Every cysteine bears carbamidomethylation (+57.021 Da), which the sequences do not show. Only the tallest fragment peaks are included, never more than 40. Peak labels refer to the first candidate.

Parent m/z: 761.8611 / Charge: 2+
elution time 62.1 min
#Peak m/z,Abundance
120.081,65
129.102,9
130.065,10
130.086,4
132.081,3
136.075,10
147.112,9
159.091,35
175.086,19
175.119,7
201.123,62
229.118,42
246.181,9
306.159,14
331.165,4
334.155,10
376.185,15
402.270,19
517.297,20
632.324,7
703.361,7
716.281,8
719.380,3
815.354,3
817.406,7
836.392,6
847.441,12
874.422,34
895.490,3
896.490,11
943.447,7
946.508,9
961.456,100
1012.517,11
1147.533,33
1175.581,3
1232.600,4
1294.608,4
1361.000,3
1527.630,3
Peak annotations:
* 120.081 = Imm-F
* 129.102 = y_1-H2O
* 130.086 = y_1-NH3
* 147.112 = y_1
* 159.091 = Imm-W
* 201.123 = a_2
* 229.118 = b_2
* 246.181 = y_2
* 306.159 = int(FW-CO)
* 334.155 = int(FW)
* 376.185 = b_3
* 402.270 = y_4
* 517.297 = y_5
* 632.324 = y_6
* 703.361 = y_7
* 817.406 = y_8
* 874.422 = y_9
* 943.447 = y_10-H2O
* 961.456 = y_10
* 1147.533 = y_11
* 1294.608 = y_12
ID: DIFWSGNADDGVVK
Certainty: 99%
Formula: C68H99N17O23; Calculated mass: 1521.7100 Da; Matched intensity: 79%; Bond coverage: 11 of 13

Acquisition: Sample species: Schistosoma mansoni. Conditions of this sample: material: esophageal fragment of adult worm; time: adult, 45 days after mouse infection. The proteins had been digested by trypsin. Measured on Q Exactive HF.